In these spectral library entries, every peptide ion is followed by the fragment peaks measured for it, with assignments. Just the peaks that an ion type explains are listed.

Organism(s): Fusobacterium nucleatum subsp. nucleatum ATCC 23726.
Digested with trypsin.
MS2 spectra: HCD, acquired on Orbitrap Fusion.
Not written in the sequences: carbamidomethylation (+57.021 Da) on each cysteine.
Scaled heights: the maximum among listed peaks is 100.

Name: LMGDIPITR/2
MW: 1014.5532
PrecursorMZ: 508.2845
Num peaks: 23
104.053 8 imm M
175.119 15 y1
183.149 6 int(IP-28)
211.144 7 int(IP)
217.137 62 a2
245.132 11 b2
259.141 9 y2-17
276.167 4 y2
286.140 5 int(GDI)
302.154 3 b3
304.097 15 int(MGD)
312.192 4 int(PIT)
383.193 3 int(GDIP)
389.186 5 a4
417.181 5 b4
469.278 19 y4-17
486.304 66 y4
581.378 3 y5-18
582.363 3 y5-17
599.389 100 y5
714.415 7 y6
771.437 81 y7
902.477 26 y8
Assignment confidence: confident

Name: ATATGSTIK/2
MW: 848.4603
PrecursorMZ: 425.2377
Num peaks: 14
129.102 92 y1-18
130.086 53 y1-17
145.097 100 a2
147.113 64 y1
155.082 52 b2-18
173.092 49 b2
226.119 13 b3-18
228.099 14 int(TGS-18)
246.109 11 int(TGS)
260.197 22 y2
487.283 10 y5-18
505.299 29 y5
606.347 45 y6
677.383 51 y7
Assignment confidence: confident

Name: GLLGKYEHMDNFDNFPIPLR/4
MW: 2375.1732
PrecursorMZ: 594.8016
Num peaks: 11
171.113 14 b2
175.119 42 y1
284.198 8 b3
368.230 30 y3-17
385.257 100 y3
498.341 21 y4
629.799 25 b11^2
703.333 9 b12^2
760.847 27 b13^2
817.871 12 b14^2
898.479 9 b8
Assignment confidence: confident

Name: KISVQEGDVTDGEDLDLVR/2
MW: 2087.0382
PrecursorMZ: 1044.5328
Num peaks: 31
159.113 10 int(SV-28)
175.119 52 y1
187.108 9 int(SV)
214.192 10 a2
224.176 10 b2-18
228.135 10 int(VQ)
229.118 10 int(DL)
242.187 14 b2
245.077 15 int(ED)
258.109 18 int(QE)
315.167 16 int(SVQ)
329.219 12 b3
358.162 33 int(EDL)
370.246 10 y3-17
387.272 63 y3
400.292 18 a4
428.288 12 b4
615.384 61 y5
685.388 9 b6
730.411 17 y6
857.438 15 b8
916.476 100 y8
1031.503 21 y9
1132.549 49 y10
1133.551 53 y10 isotope
1231.619 39 y11
1403.667 63 y13
1532.710 37 y14
1643.747 27 y15-17
1660.765 16 y15
1846.866 23 y17
Assignment confidence: fairly confident

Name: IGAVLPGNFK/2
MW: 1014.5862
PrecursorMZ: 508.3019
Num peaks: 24
120.081 81 imm F
129.102 25 y1-18
130.086 9 y1-17
143.118 16 a2
147.113 17 y1
155.082 4 int(PG)
171.113 47 b2
228.135 21 int(GAV)
242.150 32 b3
269.125 22 int(PGN)
284.198 4 int(AVL)
294.182 9 y2
313.224 13 a4
341.219 8 b4
382.210 4 int(LPGN)
391.199 3 y3-17
408.225 7 y3
416.194 12 int(PGNF)
465.247 9 y4
545.274 9 y5-17
562.300 100 y5
675.384 22 y6
845.491 3 y8
902.510 12 y9
Assignment confidence: confident